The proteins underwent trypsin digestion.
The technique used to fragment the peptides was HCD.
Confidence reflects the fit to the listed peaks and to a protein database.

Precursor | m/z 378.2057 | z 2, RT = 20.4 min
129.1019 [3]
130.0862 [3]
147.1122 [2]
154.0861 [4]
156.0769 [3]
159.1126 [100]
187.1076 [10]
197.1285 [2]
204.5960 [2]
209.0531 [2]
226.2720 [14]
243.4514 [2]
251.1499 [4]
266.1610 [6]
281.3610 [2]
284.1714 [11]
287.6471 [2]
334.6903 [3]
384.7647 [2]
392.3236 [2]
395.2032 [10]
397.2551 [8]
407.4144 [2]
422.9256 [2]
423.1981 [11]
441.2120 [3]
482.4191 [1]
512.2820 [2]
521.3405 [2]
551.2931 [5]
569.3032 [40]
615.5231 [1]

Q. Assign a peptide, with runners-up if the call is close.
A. SVGDLHK, very high

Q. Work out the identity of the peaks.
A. 129.1019 is y1-H2O, 130.0862 is y1-NH3, 147.1122 is y1, 159.1126 is a2, 187.1076 is b2, 251.1499 is int. LH, 266.1610 is y2-H2O, 284.1714 is y2, 334.6903 is y6^2+, 397.2551 is y3, 423.1981 is int. GDLH, 512.2820 is y4, 551.2931 is y5-H2O, 569.3032 is y5